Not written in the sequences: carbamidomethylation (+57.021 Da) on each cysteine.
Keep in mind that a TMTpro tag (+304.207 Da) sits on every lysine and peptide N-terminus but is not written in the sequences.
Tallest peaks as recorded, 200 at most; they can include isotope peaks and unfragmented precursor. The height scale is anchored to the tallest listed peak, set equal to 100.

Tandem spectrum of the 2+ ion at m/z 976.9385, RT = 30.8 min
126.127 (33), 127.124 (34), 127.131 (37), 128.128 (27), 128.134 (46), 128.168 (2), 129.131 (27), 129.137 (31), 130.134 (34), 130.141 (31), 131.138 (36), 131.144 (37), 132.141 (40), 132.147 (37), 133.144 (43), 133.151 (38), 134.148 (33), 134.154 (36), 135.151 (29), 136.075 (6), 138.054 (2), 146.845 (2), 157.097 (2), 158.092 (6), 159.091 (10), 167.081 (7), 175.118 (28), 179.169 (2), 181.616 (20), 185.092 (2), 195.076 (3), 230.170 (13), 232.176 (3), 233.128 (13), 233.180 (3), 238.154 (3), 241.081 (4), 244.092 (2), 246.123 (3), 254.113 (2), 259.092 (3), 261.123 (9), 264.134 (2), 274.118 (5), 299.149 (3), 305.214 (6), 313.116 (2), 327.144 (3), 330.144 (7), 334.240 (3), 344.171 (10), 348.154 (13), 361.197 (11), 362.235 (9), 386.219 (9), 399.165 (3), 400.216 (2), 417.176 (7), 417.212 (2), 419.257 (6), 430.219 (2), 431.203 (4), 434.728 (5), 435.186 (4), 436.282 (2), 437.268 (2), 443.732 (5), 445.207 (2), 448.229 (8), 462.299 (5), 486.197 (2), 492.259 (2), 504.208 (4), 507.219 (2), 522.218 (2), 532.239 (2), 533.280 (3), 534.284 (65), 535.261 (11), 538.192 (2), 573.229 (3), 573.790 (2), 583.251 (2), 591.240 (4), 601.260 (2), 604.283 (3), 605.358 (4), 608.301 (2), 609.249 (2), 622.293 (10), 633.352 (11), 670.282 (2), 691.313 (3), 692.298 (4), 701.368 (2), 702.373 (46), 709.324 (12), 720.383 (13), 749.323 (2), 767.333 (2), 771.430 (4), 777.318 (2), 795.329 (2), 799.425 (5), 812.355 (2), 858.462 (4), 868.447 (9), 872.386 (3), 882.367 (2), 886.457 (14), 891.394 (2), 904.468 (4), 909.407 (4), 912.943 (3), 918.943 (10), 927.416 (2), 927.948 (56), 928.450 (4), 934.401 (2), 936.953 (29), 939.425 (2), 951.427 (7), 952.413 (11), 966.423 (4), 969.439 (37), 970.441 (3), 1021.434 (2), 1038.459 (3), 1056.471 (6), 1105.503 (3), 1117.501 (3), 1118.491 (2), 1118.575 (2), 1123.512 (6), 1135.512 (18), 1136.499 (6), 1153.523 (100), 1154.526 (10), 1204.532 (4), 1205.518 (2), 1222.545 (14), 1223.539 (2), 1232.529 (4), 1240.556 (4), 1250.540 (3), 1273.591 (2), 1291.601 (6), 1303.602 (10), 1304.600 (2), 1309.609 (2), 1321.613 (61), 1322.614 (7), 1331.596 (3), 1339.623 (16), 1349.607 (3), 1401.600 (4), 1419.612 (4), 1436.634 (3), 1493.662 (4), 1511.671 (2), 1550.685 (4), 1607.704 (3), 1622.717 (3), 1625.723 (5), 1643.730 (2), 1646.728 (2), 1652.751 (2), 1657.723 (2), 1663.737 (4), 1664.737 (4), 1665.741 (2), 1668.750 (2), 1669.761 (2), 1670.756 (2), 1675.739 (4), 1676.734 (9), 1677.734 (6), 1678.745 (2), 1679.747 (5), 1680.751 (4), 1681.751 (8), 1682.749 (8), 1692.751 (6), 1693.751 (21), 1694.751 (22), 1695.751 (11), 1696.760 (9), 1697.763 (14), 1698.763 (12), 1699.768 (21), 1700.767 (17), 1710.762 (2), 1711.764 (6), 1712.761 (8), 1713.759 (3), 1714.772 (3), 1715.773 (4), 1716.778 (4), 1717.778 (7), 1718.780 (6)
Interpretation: GGDVS[+79.9663]PSPYSSSSWR
Reliability: 98%
Other contenders: n/a
Modifications: phosphorylation on S5; Elemental formula: C75[13C]7H123N20[15N]2O31P; Calculated monoisotopic mass: 1951.8638 Da; Error: -0.7 ppm; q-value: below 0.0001; Protein match: Cyclin-dependent kinase 13 (CDK13, Q14004); Protein's organism: Homo sapiens; Order taken from the database: none
Labelled peaks:
  126.127 reporter
  127.124 reporter
  127.131 reporter
  128.128 reporter
  128.134 reporter
  129.131 reporter
  129.137 reporter
  130.134 reporter
  130.141 reporter
  131.138 reporter
  131.144 reporter
  132.141 reporter
  132.147 reporter
  133.144 reporter
  133.151 reporter
  134.148 reporter
  134.154 reporter
  135.151 reporter
  136.075 imm(Y)
  157.097 int(PS-CO)
  158.092 y1-NH3
  159.091 imm(W)
  167.081 int(PS-H2O)
  175.118 y1
  185.092 int(PS)
  233.128 int(PY-CO)
  246.123 int(SW-CO)
  261.123 int(PY)
  274.118 int(SW)
  305.214 cleaved tag
  330.144 int(SPY-H2O)
  334.240 a1
  344.171 y2-NH3
  348.154 int(SPY)
  361.197 y2
  362.235 b1
  419.257 b2
  430.219 y3-H2O
  431.203 y3-NH3
  435.186 int(SPYS)
  445.207 int(PSPY)
  448.229 y3
  522.218 int(PYSSS)
  532.239 int(PSPYS)
  534.284 b3
  535.261 y4
  604.283 y5-H2O
  605.358 a4
  609.249 int(PYSSSS)
  622.293 y5
  633.352 b4
  691.313 y6-H2O
  692.298 y6-NH3
  702.373 b5-H3PO4
  709.324 y6
  799.425 b6-H3PO4
  872.386 y7
  886.457 b7-H3PO4
  927.948 precursor-H3PO4²⁺
  928.450 precursor-H3PO4²⁺ M+1
  951.427 y8-H2O
  952.413 y8-NH3
  966.423 b7-H2O
  969.439 y8
  970.441 y8 M+1
  1038.459 y9-H2O
  1056.471 y9
  1135.512 y10-H2O
  1136.499 y10-NH3
  1153.523 y10
  1154.526 y10 M+1
  1222.545 y11-H3PO4
  1223.539 y11-H3PO4 M+1
  1321.613 y12-H3PO4
  1322.614 y12-H3PO4 M+1
  1436.634 y13-H3PO4
  1493.662 y14-H3PO4

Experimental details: The sample material stems from Homo sapiens. Sample conditions: strain: RPE1; material: cells; tmt mix: wild type and Cdh1 mutant, barasertib and untreated. Peptides were produced with trypsin as the protease. MS/MS on Orbitrap Eclipse, fragmentation by HCD.